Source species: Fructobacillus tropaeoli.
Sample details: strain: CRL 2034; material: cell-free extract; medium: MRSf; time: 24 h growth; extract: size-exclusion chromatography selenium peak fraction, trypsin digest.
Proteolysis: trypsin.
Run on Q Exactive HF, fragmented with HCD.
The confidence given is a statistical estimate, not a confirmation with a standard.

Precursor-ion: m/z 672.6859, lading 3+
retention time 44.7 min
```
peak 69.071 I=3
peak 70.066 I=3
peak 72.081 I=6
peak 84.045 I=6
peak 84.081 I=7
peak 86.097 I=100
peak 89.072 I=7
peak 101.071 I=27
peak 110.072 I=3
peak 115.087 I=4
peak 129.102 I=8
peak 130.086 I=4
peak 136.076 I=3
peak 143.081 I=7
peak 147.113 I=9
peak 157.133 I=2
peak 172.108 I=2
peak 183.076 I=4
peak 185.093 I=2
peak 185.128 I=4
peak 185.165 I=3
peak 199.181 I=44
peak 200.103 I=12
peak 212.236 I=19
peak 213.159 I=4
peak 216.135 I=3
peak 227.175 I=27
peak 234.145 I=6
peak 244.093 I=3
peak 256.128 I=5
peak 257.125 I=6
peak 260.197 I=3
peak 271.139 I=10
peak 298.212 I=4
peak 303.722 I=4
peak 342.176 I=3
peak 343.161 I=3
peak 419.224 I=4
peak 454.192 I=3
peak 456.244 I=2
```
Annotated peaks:
147.113 → y1 +K
234.145 → y2 +S
419.224 → y4 +GQ
342.176 → y6^2 +TY
227.175 → b2 +IL
298.212 → b3 +A
129.102 → y1-H2O
130.086 → y1-NH3
216.135 → y2-H2O
199.181 → a2
157.133 → int. LA-CO
172.108 → int. AQ-CO
185.128 → int. LA
185.165 → int. VL-CO
200.103 → int. AQ
213.159 → int. VL
244.093 → int. GAD
257.125 → int. AQG
343.161 → int. GADV
72.081 → V immonium
84.045 → E-H2O immonium
84.081 → K-NH3 immonium
86.097 → L/I immonium
101.071 → Q immonium
110.072 → H immonium
136.076 → Y immonium
Call: ILAQGADVLVHESTYGQSK
Certainty: 90%
PTMs: none | Molecular formula: C88H142N24O30 | Theoretical neutral mass: 2015.0324 Da | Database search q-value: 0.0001 | From protein: Ribonuclease Z (rnz, A0A3F3GYU5) | Position in protein: 222-240 | Organism: Fructobacillus tropaeoli | Precursor neutral mass: 2015.036 Da | Stretches of unproven order: Q4-S13, T14-Y15, G16-Q17